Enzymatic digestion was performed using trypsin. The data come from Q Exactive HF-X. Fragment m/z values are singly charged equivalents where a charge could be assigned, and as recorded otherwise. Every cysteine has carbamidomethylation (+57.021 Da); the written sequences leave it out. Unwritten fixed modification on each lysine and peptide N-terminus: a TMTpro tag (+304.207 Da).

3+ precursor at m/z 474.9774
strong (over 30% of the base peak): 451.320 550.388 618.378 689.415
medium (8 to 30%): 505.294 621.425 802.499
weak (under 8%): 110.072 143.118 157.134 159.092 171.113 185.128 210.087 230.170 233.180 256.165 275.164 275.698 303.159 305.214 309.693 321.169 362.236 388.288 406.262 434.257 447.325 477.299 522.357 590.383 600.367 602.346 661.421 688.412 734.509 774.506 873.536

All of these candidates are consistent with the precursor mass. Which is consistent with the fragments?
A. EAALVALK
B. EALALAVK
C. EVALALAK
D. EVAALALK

Answer B: EALALAVK.

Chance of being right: 0.99
Assigned peaks: y1 at 451.320 | y2 at 550.388 | y2^2 at 275.698 | y3 at 621.425 | y4 at 734.509 | b1 at 434.257 | b2 at 505.294 | b3 at 618.378 | b4 at 689.415 | b5 at 802.499 | b6 at 873.536 | b3-18 at 600.367 | a1 at 406.262 | a2 at 477.299 | a3 at 590.383 | a4 at 661.421 | a5 at 774.506 | int(AV-28) at 143.118 | int(AL-28) at 157.134 | int(AV) at 171.113 | int(AL) at 185.128 | int(ALA) at 256.165 | tag ion at 305.214